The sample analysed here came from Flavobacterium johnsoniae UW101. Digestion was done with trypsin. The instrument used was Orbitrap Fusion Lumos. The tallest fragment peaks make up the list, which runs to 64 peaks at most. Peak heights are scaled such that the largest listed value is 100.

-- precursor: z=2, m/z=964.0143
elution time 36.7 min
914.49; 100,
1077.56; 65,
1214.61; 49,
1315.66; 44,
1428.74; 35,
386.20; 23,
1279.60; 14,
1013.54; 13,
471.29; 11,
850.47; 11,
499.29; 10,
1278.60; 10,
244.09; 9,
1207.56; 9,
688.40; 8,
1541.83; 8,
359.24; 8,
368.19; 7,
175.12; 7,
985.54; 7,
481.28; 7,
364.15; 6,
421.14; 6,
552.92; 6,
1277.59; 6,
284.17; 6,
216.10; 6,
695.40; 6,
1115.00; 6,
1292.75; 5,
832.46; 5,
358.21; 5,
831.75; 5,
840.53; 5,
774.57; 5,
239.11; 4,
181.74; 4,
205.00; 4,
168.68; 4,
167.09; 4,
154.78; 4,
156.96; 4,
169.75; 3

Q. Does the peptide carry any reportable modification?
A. Nope.

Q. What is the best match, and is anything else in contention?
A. {"IGSQILTHYPETVEIAR": "confident, 99%"}

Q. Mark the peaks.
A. y1 175.12; int SQ 216.10; int TH 239.11; a4 358.21; y3 359.24; b4-H2O 368.19; b4 386.20; a5 471.29; b5-H2O 481.28; b5 499.29; y6 688.40; b7-H2O 695.40; b8-H2O 832.46; b8 850.47; y8 914.49; a9 985.54; b9 1013.54; y9 1077.56; y10 1214.61; y11 1315.66; y12 1428.74; y13 1541.83

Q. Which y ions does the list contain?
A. y1, y3, y6, y8, y9, y10, y11, y12 and y13.

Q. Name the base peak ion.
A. You are looking at y8 at m/z 914.49, which corresponds to the last 8 residues (PETVEIAR), charge 1+.

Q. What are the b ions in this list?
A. b4, b5, b8 and b9.

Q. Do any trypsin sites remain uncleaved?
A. Zero.